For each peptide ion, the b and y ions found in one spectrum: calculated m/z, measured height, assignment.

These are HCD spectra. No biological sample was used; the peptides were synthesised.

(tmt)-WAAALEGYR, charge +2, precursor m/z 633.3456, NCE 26
175.119	47	y1+
338.182	2	y2+
395.204	100	y3+
416.250	56	b1+
487.287	29	b2+
524.246	5	y4+
558.324	25	b3+
629.361	38	b4+
637.330	8	y5+
708.367	14	y6+
742.445	35	b5+
779.405	25	y7+
850.442	62	y8+
871.488	96	b6+
928.509	32	b7+
1091.572	21	b8+

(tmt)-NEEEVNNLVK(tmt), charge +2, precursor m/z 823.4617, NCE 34
344.213	25	b1+
376.276	100	y1+
473.256	28	b2+
475.344	35	y2+
588.428	14	y3+
602.298	23	b3+
702.471	12	y4+
731.341	39	b4+
816.514	21	y5+
830.409	23	b5+
915.582	10	y6+
944.452	14	b6+
1044.625	7	y7+
1058.495	17	b7+
1171.579	15	b8+
1173.668	7	y8+
1270.648	12	b9+
1302.710	4	y9+

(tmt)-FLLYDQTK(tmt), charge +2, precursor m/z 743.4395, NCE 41
376.276	34	y1+
377.239	100	b1+
477.323	25	y2+
490.323	82	b2+
603.407	45	b3+
605.382	43	y3+
720.409	21	y4+
766.470	11	b4+
881.497	42	b5+
883.472	22	y5+
996.556	14	y6+
1009.556	7	b6+
1109.640	10	y7+

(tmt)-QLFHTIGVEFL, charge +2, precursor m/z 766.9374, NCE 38
132.102	5	y1+
279.170	15	y2+
358.229	15	b1+
428.748	100	b5++
471.313	32	b2+
485.290	12	b6++
513.800	94	b7++
563.335	13	b8++
618.381	61	b3+
627.856	19	b9++
701.390	2	b10++
755.440	24	b4+
856.488	15	b5+
969.572	4	b6+
1026.593	6	b7+
1125.662	2	b8+

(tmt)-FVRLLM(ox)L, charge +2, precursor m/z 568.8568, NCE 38
132.102	38	y1+
279.137	46	y2+
373.250	43	b4++
377.239	57	b1+
429.792	100	b5++
476.307	51	b2+
503.309	68	b6++
632.408	14	b3+
760.475	11	y6+
858.576	11	b5+

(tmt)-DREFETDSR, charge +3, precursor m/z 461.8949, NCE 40
175.119	48	y1+
251.153	12	b2++
262.151	100	y2+
315.674	5	b3++
345.197	13	b1+
377.178	7	y3+
389.208	3	b4++
453.730	10	b5++
478.226	11	y4+
504.253	7	b6++
520.244	2	y8++
561.767	25	b7++
605.283	2	b8++
607.268	10	y5+
754.337	7	y6+
883.379	3	y7+

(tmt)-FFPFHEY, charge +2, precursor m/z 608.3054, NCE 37
182.081	5	y1+
377.239	16	b1+
448.183	8	y3+
453.247	6	b5++
517.768	4	b6++
524.307	58	b2+
621.360	13	b3+
692.304	2	y5+
768.428	100	b4+
905.487	2	b5+

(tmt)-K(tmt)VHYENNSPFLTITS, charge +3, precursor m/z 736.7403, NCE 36
106.050	4	y1+
207.098	39	y2+
294.218	1	b1++
320.182	2	y3+
343.752	2	b2++
412.281	19	b3++
493.813	12	b4++
558.334	22	b5++
587.428	11	b1+
615.356	26	b6++
672.377	53	b7++
681.382	2	y6+
686.497	7	b2+
715.893	100	b8++
764.420	14	b9++
823.555	7	b3+
837.954	38	b10++
894.496	5	b11++
986.619	2	b4+
1115.661	2	b5+
1229.704	1	b6+
1343.747	1	b7+

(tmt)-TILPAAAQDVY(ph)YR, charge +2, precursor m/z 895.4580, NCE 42
175.119	30	y1+
331.218	100	b1+
338.182	7	y2+
444.302	78	b2+
557.386	44	b3+
581.212	7	y3+
654.439	2	b4+
680.280	37	y4+
725.476	10	b5+
795.307	6	y5+
796.513	8	b6+
867.550	4	b7+
994.403	4	y7+
1065.440	5	y8+
1110.636	3	b9+
1233.530	14	y10+
1346.614	2	y11+
1459.698	1	y12+
1615.797	1	b12+

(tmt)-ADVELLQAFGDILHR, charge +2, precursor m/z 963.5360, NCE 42
175.119	57	y1+
301.207	24	b1+
312.178	12	y2+
416.234	100	b2+
425.262	11	y3+
515.303	24	b3+
538.346	53	y4+
644.345	70	b4+
710.394	5	y6+
757.429	47	b5+
857.463	5	y7+
870.513	25	b6+
928.500	8	y8+
998.572	13	b7+
1056.558	9	y9+
1069.609	7	b8+
1169.643	6	y10+
1282.727	6	y11+
1388.726	4	b11+
1411.769	4	y12+
1510.838	6	y13+

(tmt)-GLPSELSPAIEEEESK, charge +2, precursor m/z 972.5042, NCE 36
147.113	17	y1+
234.145	48	y2+
287.192	29	b1+
363.187	15	y3+
400.276	64	b2+
492.230	20	y4+
584.361	13	b4+
621.273	20	y5+
713.403	60	b5+
750.315	20	y6+
826.487	61	b6+
863.399	5	y7+
913.519	100	b7+
1031.489	25	y9+
1081.609	55	b9+
1118.521	6	y10+
1194.693	27	b10+
1323.736	15	b11+
1544.733	5	y14+
1581.821	5	b13+

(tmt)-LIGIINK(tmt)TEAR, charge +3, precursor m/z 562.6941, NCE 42
175.119	59	y1+
246.156	100	y2+
343.254	65	b1+
375.199	6	y3+
417.256	5	y5++
456.338	21	b2+
474.277	3	y6++
476.246	8	y4+
513.360	60	b3+
530.819	6	y7++
587.361	2	y8++
605.918	10	b7++
615.872	20	y9++
626.444	39	b4+
656.442	8	b8++
672.414	26	y10++
720.963	17	b9++
739.528	9	b5+
756.482	8	b10++
833.504	2	y5+
853.571	3	b6+
947.547	6	y6+
1060.631	7	y7+
1173.715	2	y8+
1230.737	8	y9+
1343.821	2	y10+

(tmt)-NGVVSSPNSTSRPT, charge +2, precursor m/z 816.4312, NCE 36
217.118	59	y2+
344.213	47	b1+
401.235	49	b2+
460.251	7	y4+
500.303	99	b3+
561.299	10	y5+
599.371	49	b4+
648.331	10	y6+
686.403	48	b5+
708.376	100	b12++
756.902	14	b13++
773.435	63	b6+
859.427	39	y8+
946.459	31	y9+
984.531	15	b8+
1033.491	60	y10+
1071.563	8	b9+
1132.559	49	y11+
1172.611	9	b10+
1231.628	13	y12+
1259.643	10	b11+
1288.649	27	y13+